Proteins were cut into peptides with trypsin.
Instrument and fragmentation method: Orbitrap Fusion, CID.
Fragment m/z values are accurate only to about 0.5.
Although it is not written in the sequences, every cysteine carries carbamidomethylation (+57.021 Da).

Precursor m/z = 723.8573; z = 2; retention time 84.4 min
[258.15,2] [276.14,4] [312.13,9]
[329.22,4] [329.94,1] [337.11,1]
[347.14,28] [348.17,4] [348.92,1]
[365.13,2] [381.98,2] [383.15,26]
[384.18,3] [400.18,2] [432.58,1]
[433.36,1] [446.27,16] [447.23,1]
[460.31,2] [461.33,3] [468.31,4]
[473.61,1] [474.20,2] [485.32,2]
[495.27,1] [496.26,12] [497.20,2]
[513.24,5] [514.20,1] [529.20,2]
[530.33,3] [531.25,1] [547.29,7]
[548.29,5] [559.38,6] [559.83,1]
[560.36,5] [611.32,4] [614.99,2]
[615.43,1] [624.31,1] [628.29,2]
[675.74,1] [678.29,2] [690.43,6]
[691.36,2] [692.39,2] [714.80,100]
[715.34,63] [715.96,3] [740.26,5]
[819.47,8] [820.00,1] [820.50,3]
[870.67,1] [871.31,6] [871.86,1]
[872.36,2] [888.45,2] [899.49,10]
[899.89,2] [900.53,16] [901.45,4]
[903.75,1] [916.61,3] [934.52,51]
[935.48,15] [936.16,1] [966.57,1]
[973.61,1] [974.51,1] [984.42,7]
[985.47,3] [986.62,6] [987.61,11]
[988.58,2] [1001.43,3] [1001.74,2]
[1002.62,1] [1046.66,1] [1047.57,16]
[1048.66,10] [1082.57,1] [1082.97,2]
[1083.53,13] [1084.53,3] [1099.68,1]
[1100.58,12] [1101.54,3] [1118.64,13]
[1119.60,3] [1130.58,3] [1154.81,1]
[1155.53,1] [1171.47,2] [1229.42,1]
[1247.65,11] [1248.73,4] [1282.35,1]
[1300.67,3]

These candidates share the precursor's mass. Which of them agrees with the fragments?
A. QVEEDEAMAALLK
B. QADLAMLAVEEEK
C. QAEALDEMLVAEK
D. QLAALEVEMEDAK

Pick C, QAEALDEMLVAEK.

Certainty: 0.99
Fragment ions: 276.14: y2; 347.14: y3; 446.27: y4; 559.38: y5; 690.43: y6; 819.47: y7; 934.52: y8; 1047.57: y9; 1118.64: y10; 1247.65: y11; 400.18: b4; 513.24: b5; 628.29: b6; 1001.43: b9; 1100.58: b10; 258.15: y2-H2O; 312.13: b3-NH3; 383.15: b4-NH3; 496.26: b5-NH3; 611.32: b6-NH3; 740.26: b7-NH3; 871.31: b8-NH3; 984.42: b9-NH3; 1083.53: b10-NH3; 714.80: precursor-H2O 2+; 384.18: b4-NH3 iso1; 447.23: y4 iso1; 497.20: b5-NH3 iso1; 514.20: b5 iso1; 691.36: y6 iso1; 935.48: y8 iso1; 985.47: b9-NH3 iso1; 1048.66: y9 iso1; 1084.53: b10-NH3 iso1; 1119.60: y10 iso1; 1248.73: y11 iso1